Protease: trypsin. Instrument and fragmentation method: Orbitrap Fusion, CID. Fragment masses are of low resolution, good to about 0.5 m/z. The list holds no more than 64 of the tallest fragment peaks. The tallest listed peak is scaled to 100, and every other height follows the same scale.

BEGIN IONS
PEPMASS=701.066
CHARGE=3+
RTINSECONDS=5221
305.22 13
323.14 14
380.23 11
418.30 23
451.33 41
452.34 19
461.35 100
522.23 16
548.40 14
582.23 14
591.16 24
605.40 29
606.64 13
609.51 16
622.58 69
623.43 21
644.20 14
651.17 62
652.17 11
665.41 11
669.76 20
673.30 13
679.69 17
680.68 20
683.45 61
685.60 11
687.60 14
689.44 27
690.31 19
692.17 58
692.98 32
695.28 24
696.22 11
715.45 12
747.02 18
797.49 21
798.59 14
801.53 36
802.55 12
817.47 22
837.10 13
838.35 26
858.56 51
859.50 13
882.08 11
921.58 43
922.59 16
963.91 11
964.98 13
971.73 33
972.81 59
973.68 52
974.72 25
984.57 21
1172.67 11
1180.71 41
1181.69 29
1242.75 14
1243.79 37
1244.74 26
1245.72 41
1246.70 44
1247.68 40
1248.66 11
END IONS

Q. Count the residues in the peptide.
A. 15 amino acid residues.

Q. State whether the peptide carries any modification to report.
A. Yes, this peptide carries a TMTpro tag on the N-terminus and a TMTpro tag on K15.

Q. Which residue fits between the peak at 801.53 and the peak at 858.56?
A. The gap equals 57.03 and corresponds to glycine (G), which has a residue mass of 57.02.

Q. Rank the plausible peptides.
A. [TMTpro]-LSPAQGPPQPQSSAK[TMTpro]
ID confidence: high, 99%

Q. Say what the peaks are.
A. 305.22 [y3++] | 418.30 [b1+] | 451.33 [y1+] | 461.35 [y6++] | 591.16 [b9++] | 609.51 [y3+] | 622.58 [y9++] | 651.17 [y10++] | 695.28 [p-H2O+++] | 747.02 [b12++] | 801.53 [b5+] | 802.55 [b5+ M+1] | 858.56 [b6+] | 859.50 [b6+ M+1] | 921.58 [y6+] | 922.59 [y6+ M+1] | 1180.71 [b9+] | 1181.69 [b9+ M+1] | 1243.79 [y9+] | 1244.74 [y9+ M+1]

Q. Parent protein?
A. WD repeat-containing protein 91 (WDR91, A4D1P6), residues 276 to 290.

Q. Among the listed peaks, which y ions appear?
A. y1, y3, y6, y9 and y10.

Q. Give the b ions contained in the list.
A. b1, b5, b6, b9 and b12.

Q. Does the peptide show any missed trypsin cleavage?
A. None present.